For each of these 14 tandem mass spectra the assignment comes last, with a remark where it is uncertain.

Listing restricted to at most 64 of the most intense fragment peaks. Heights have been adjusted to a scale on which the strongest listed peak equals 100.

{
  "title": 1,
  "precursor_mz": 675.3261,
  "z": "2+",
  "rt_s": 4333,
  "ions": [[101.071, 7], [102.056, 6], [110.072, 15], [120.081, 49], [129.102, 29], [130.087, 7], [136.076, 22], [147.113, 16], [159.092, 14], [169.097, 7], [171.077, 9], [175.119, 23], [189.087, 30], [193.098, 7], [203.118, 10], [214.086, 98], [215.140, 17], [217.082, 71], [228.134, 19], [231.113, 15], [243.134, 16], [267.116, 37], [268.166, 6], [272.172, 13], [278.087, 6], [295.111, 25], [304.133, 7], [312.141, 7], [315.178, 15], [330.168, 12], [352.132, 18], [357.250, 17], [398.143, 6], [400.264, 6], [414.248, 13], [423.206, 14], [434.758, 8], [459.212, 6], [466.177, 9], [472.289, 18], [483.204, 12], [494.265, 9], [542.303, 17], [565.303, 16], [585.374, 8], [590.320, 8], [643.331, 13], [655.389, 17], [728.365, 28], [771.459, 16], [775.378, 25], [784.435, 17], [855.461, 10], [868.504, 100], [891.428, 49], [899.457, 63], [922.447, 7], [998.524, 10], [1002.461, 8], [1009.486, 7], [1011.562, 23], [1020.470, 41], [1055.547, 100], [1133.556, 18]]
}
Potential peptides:
#1 SEIEYYAM[Dioxidation]LAK - 90%
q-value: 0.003; Measured neutral mass: 1348.638 Da
Ions assigned:
217.082,b2
891.428,y7
1020.470,y8
189.087,a2
129.102,y1-H2O
728.365,y6
136.076,Y immonium
1133.556,y9
565.303,y5
147.113,y1
330.168,b3
494.265,y4
1002.461,y8-H2O
130.087,y1-NH3
102.056,E immonium
459.212,b4

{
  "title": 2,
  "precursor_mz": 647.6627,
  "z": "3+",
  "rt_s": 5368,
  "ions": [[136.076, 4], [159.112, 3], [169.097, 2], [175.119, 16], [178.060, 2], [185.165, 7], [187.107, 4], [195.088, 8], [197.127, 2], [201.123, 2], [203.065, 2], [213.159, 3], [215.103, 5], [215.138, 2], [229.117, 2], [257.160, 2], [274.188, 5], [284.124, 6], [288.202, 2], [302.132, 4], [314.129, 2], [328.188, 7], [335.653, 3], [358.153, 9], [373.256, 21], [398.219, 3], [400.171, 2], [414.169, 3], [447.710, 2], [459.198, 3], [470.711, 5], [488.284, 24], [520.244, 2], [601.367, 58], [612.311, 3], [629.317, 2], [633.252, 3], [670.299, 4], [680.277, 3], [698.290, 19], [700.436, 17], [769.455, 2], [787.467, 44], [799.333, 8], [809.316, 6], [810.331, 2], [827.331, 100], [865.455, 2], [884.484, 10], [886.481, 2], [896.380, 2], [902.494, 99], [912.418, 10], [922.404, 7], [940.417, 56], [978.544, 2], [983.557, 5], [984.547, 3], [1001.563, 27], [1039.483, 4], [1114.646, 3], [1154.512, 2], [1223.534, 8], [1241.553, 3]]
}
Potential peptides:
#1 GHYTE[Dehydrated]GAELVDSVLDVVR - 80%
#2 GHYT[Dehydrated]EGAELVDSVLDVVR - 5%
#3 something unlisted - 15%
Localization is not certain.
Measured neutral mass: 1939.966 Da
Ions assigned (top candidate):
827.331,b8
902.494,y8
601.367,y5
940.417,b9
787.467,y7
1001.563,y9
488.284,y4
373.256,y3
698.290,b7
700.436,y6
175.119,y1
884.484,y8-H2O
912.418,a9
358.153,b3
1223.534,b12-H2O
799.333,a8
195.088,b2
185.165,LV-CO internal
328.188,LVD internal
922.404,b9-H2O
284.124,VDS-H2O internal
809.316,b8-H2O
983.557,y9-H2O
215.103,VD internal
470.711,b9 2+
274.188,y2
1039.483,b10
136.076,Y immonium
187.107,SV internal
670.299,a7
302.132,VDS internal
459.198,b4
1114.646,y10
414.169,b8 2+
680.277,b7-H2O
1241.553,b12
159.112,SV-CO internal
213.159,LV internal
257.160,y2-NH3
169.097,SV-H2O internal
229.117,LD internal
769.455,y7-H2O
520.244,b10 2+
203.065,DS internal
1154.512,b11
314.129,b6 2+
201.123,LD-CO internal

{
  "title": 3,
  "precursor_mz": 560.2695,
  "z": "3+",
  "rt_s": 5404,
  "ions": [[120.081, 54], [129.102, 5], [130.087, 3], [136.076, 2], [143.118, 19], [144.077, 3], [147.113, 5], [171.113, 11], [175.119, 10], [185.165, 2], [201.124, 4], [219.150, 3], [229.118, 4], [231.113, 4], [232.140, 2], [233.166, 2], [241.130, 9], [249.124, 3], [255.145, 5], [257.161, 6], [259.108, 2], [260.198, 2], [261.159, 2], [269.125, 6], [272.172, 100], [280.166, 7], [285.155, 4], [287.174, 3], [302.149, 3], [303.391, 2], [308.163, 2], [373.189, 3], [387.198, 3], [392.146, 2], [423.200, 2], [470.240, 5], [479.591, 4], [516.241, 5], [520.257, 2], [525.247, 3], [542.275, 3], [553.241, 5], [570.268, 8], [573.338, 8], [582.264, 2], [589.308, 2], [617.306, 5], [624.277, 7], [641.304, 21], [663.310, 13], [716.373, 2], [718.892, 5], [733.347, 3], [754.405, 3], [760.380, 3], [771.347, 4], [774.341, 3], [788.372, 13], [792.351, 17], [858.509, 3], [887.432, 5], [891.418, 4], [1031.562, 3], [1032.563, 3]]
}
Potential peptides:
#1 [Carbamidomethyl]-NPPGFAFVEFEDPR - 70%
#2 something unlisted - 30%
Measured neutral mass: 1677.787 Da
Ions assigned:
272.172,y2
120.081,F immonium
641.304,b6
792.351,y6
663.310,y5
788.372,b7
175.119,y1
241.130,a2
570.268,b5
624.277,b6-NH3
269.125,b2
255.145,y2-NH3
470.240,PPGFA internal
617.306,PPGFAF internal
516.241,y4
553.241,b5-NH3
771.347,b7-NH3
891.418,y7
201.124,VE-CO internal
229.118,VE internal
760.380,a7
542.275,a5
144.077,a1
774.341,y6-H2O
373.189,PGFA internal
387.198,y3
302.149,PGF internal
520.257,PGFAF internal
392.146,FED internal
423.200,b4

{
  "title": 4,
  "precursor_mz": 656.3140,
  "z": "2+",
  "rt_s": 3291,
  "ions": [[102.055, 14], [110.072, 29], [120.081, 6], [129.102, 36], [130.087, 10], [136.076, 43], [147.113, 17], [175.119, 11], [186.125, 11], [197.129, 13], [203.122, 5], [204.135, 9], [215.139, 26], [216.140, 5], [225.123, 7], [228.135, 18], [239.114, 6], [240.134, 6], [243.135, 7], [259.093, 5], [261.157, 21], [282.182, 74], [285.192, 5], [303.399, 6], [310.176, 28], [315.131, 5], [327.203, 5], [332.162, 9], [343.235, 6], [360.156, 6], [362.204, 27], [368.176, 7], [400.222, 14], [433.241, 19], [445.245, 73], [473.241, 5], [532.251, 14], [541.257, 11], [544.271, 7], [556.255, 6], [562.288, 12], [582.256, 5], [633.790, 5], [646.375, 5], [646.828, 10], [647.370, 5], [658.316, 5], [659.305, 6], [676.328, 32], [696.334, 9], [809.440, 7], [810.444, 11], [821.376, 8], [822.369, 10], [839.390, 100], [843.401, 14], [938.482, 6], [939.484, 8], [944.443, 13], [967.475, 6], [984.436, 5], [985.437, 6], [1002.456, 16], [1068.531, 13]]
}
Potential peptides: none found
Measured neutral mass: 1310.613 Da

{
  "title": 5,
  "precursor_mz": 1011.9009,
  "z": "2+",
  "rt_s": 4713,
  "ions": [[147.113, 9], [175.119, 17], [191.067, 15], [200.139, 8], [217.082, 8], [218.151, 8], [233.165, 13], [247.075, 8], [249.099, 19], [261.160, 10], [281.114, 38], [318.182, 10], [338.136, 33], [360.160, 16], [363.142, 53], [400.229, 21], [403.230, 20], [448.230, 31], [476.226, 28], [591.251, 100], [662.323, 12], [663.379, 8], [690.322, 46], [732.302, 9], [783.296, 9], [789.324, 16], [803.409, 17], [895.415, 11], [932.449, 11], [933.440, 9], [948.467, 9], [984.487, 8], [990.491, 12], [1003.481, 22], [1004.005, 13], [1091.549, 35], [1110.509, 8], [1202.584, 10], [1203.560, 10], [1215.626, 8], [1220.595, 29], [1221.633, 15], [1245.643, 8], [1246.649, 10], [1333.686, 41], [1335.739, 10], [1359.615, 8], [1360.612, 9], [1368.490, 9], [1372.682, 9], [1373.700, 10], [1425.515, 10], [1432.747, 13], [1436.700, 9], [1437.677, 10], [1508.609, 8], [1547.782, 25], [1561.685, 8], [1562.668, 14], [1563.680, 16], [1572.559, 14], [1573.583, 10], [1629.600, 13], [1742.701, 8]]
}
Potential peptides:
#1 [Carbamidomethyl]-KEESEESDDDM[Oxidation]GFGLFD - 30%
#2 something unlisted - 70%
Measured neutral mass: 2021.787 Da
Ions assigned:
281.114,y2
789.324,b6
1572.559,b13
1629.600,b14
1425.515,b12
1368.490,b11
1742.701,b15

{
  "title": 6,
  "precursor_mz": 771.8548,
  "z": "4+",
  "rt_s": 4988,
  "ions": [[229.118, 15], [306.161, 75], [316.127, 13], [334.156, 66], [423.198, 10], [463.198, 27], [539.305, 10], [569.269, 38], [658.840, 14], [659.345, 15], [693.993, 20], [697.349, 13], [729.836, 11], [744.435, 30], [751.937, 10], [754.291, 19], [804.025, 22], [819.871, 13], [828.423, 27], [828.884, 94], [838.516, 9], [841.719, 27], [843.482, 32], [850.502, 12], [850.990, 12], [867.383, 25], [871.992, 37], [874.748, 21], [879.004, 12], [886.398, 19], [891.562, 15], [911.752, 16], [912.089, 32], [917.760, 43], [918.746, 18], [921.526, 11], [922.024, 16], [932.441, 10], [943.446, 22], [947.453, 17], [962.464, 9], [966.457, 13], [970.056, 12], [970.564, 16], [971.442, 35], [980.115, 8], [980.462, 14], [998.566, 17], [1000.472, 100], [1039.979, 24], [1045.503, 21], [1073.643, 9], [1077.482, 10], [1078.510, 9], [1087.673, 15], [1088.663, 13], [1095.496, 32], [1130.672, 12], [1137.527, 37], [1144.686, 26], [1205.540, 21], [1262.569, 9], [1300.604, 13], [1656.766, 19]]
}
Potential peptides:
#1 FWEVISDEHGIDPTGTYHGDSD[Dehydrated]LQLDR - 35%
#2 FWEVISDEHGIDPTGTYHGDSDLQLD[Dehydrated]R - 35%
#3 FWEVISDEHGIDPTGTYHGDS[Dehydrated]DLQLDR - 15%
#4 something unlisted - 15%
Localization is not certain.
Measured neutral mass: 3083.390 Da
Ions assigned (top candidate):
1000.472,y9
828.884,y15 2+
306.161,a2
334.156,b2
917.760,y25 3+
569.269,y10 2+
1137.527,y10
971.442,y18 2+
1095.496,y20-H2O 2+
828.423,y7
841.719,y23 3+
463.198,b3
1039.979,y19 2+
943.446,y8
804.025,y22 3+
1205.540,y22 2+
874.748,y24 3+
1656.766,y15
886.398,y16 2+
229.118,EV internal
819.871,y15-H2O 2+
1300.604,y11
729.836,y13 2+
423.198,HGID internal

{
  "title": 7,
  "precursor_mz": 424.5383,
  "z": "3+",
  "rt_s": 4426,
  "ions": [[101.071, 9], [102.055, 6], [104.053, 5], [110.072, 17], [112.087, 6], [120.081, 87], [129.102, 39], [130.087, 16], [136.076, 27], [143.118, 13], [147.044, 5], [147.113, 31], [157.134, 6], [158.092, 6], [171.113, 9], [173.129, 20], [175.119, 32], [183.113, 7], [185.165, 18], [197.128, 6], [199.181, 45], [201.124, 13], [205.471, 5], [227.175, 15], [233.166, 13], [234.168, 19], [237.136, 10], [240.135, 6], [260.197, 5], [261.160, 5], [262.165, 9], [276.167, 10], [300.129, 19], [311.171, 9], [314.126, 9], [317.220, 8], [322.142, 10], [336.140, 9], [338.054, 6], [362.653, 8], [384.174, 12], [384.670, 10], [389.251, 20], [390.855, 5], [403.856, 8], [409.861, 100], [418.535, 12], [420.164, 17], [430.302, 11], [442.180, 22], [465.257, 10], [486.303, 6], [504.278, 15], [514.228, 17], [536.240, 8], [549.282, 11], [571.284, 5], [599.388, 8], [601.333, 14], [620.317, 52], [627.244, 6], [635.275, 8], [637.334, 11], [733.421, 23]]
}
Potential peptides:
#1 TVFGVEPDLTR + a calcium ion in place of two protons (+37.947 Da) (site open) - 90%
Measured neutral mass: 1270.593 Da
Ions assigned:
120.081,F immonium
175.119,y1
389.251,y3
173.129,a2
504.278,b5
601.333,y5
201.124,b2
418.535,precursor-H2O 3+
384.670,y6 2+
276.167,y2
536.240,y9 2+
183.113,b2-H2O
158.092,y1-NH3
112.087,R-NH3 immonium
390.855,y10 3+

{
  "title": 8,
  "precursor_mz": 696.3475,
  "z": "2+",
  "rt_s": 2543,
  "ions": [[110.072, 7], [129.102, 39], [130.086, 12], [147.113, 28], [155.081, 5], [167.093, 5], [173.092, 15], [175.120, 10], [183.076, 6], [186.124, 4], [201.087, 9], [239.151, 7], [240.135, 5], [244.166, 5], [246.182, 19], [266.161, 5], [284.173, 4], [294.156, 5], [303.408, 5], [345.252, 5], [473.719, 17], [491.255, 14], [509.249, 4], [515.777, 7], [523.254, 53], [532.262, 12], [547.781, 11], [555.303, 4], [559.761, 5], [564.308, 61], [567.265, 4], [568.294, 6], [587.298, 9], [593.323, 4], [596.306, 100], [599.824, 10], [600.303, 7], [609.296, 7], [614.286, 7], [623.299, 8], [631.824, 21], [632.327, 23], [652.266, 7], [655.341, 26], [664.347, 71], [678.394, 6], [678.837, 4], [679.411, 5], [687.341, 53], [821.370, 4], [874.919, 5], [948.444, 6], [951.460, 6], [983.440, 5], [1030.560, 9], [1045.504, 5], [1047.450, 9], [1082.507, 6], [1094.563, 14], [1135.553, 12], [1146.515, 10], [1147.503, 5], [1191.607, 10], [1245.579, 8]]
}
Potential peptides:
#1 EAPPM[Oxidation]EKPEVVK with a sodium ion in place of a proton (+21.982 Da); the site is not settled - 85%
#2 something unlisted - 15%
Measured neutral mass: 1390.680 Da
Ions assigned:
596.306,y10 2+
664.347,precursor-CH4SO 2+
564.308,y10-CH4SO 2+
687.341,precursor-H2O 2+
129.102,y1-H2O
147.113,y1
632.327,y11 2+ isotope
631.824,y11 2+
246.182,y2
173.092,a2
1094.563,y9
130.086,y1-NH3
547.781,y9 2+
599.824,y11-CH4SO 2+
1191.607,y10
1146.515,b10
1030.560,y9-CH4SO
587.298,y10-H2O 2+
1047.450,b9
201.087,b2
623.299,b11 2+
1245.579,b11
614.286,b11-H2O 2+
183.076,b2-H2O
983.440,b9-CH4SO
345.252,y3

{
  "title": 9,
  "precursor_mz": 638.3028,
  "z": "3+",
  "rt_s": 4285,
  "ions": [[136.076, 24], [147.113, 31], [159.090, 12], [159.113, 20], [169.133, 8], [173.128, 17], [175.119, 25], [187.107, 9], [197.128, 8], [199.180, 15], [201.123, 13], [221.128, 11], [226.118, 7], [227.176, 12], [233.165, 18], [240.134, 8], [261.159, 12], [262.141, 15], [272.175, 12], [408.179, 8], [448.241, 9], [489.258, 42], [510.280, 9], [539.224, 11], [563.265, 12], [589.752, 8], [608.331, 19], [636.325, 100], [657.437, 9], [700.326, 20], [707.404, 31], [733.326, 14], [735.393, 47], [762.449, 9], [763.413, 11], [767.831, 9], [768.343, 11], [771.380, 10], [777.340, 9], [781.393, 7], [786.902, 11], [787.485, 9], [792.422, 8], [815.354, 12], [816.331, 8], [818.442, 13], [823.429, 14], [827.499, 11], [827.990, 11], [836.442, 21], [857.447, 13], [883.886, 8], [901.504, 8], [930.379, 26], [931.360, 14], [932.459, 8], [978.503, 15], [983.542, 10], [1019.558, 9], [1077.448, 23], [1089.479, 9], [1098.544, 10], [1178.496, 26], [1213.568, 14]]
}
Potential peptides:
#1 [Carbamidomethyl]-RGFAFVTFDDHDSVDK - 65%
#2 something unlisted - 35%
Measured neutral mass: 1911.887 Da
Ions assigned:
636.325,b5
735.393,b6
489.258,b4
707.404,a6
147.113,y1
1178.496,y10
930.379,y8
1077.448,y9
836.442,b7
159.113,SV-CO internal
700.326,y6
608.331,a5
173.128,VT-CO internal
262.141,y2
1213.568,b10
733.326,b12 2+
201.123,VT internal
815.354,y7
563.265,y5
539.224,y9 2+
1098.544,b9
767.831,b13-H2O 2+
448.241,y4
187.107,SV internal
883.886,b15 2+
408.179,y7 2+
589.752,y10 2+

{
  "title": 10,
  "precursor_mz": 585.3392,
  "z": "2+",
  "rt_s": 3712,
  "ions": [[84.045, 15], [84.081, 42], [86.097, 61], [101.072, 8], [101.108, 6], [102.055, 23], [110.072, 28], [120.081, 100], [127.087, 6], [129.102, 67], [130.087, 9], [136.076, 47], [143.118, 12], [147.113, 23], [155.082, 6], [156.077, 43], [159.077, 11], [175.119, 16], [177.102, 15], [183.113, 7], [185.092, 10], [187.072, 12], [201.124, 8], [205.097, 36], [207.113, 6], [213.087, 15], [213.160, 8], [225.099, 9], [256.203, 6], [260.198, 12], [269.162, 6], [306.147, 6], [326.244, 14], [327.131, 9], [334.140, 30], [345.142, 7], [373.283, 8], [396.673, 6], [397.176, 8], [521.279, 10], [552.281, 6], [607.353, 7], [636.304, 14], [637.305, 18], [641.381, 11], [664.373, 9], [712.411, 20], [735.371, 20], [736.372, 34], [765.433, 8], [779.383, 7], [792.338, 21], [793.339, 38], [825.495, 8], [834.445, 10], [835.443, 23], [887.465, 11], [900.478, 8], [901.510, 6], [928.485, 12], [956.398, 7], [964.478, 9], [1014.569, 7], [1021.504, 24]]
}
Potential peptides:
#1 KLYTGPGLAIH - 90%
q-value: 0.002; Measured neutral mass: 1168.664 Da
Ions assigned:
86.097,L/I immonium
136.076,Y immonium
156.077,y1
84.081,K-NH3 immonium
110.072,H immonium
928.485,y9
664.373,y7
765.433,y8
607.353,y6
901.510,b9
269.162,y2
101.108,a1

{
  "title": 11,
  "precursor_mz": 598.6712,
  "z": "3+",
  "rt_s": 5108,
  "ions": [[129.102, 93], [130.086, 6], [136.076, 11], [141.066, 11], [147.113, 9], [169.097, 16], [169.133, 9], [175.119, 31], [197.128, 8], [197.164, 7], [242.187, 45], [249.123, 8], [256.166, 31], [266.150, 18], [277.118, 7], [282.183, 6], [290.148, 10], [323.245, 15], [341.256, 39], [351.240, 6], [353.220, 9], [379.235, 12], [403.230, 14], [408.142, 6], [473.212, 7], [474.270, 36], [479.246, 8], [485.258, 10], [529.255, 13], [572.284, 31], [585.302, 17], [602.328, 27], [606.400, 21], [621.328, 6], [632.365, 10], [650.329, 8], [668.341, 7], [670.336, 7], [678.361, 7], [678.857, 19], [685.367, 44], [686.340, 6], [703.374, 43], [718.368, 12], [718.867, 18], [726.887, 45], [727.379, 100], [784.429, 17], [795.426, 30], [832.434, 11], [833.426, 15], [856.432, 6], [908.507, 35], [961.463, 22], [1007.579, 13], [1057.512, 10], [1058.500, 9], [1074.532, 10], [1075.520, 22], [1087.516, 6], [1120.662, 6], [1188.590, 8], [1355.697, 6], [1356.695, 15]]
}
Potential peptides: none found
Measured neutral mass: 1792.992 Da

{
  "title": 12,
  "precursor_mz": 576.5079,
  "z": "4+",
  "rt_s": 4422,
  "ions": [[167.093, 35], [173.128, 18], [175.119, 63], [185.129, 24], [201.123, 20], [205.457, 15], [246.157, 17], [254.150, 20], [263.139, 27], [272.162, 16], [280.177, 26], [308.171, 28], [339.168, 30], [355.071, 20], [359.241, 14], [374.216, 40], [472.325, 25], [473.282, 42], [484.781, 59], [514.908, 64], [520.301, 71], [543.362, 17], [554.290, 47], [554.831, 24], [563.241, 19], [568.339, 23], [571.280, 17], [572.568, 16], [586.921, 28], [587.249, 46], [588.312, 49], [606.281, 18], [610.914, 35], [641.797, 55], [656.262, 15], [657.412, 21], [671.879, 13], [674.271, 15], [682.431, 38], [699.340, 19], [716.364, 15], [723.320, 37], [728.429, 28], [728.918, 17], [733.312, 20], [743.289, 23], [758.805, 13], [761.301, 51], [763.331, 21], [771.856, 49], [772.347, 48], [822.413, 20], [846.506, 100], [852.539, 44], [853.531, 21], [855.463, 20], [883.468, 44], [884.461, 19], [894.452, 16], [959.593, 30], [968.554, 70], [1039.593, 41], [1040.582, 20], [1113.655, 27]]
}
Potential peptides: no confident match
Measured neutral mass: 2302.002 Da

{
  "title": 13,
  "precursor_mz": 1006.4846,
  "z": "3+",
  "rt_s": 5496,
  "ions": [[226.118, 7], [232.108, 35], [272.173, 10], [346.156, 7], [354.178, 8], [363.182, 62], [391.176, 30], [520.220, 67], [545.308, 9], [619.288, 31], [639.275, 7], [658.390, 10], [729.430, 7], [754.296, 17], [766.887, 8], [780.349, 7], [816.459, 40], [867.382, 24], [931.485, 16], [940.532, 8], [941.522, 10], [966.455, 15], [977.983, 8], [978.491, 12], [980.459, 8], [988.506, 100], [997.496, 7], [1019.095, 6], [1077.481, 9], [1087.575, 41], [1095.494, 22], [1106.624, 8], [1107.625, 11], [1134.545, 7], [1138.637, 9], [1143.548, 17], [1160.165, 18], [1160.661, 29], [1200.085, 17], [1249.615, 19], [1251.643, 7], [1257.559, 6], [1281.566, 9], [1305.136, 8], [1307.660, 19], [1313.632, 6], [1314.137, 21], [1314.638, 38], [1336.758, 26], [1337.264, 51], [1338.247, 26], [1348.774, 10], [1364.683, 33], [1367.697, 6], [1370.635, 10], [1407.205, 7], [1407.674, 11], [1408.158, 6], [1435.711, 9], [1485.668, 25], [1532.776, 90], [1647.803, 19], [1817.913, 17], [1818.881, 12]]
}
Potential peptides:
#1 [Carbamidomethyl]-FWEVISDEHGIDPAGGYVGDSALQLER - 60%
#2 something unlisted - 40%
Measured neutral mass: 3016.432 Da
Ions assigned:
988.506,y9
1532.776,y15
520.220,b3
363.182,a2
1087.575,y10
816.459,y7
1314.638,y25 2+ isotope
1364.683,y13
619.288,b4
391.176,b2
1485.668,b12
1314.137,y25 2+
1249.615,y24 2+
1647.803,y16
1307.660,y12
1143.548,y22 2+
1200.085,y23 2+
1817.913,y18
931.485,y8
978.491,y19 2+ isotope
1370.635,b11
658.390,y5
1435.711,y14
545.308,y4
977.983,y19 2+
1305.136,y25-H2O 2+
766.887,y15 2+
1134.545,y22-H2O 2+
226.118,PAG internal
729.430,y6
1257.559,b10

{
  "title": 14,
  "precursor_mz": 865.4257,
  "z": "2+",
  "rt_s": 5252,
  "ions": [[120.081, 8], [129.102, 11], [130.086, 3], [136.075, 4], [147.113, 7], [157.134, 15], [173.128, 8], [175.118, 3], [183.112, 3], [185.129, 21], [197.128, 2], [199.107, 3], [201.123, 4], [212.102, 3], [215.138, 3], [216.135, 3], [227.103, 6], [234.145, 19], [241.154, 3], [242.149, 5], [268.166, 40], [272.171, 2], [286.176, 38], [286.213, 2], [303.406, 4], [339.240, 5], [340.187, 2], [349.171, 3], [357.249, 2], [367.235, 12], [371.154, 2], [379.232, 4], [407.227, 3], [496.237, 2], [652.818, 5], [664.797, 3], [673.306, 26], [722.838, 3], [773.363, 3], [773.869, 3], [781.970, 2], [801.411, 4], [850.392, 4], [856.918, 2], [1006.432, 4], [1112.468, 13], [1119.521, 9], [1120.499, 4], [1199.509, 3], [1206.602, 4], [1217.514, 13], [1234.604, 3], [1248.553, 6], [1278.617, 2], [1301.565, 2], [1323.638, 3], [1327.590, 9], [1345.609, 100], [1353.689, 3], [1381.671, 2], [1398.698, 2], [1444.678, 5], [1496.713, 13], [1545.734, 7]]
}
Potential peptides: not identified
Measured neutral mass: 1728.837 Da

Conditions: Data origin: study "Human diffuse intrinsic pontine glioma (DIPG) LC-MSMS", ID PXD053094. Material from Homo sapiens was analysed. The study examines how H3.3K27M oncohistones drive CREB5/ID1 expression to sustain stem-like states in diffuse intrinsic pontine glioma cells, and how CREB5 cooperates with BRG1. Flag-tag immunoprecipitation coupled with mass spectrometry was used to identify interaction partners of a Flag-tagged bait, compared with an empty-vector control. Recorded for this sample: material: anti-Flag immunoprecipitate from whole-cell lysate; extract: Flag affinity pull-down, SDS-PAGE gel bands. Proteolytic enzyme: trypsin. How were the spectra acquired? On Q Exactive HF, using HCD.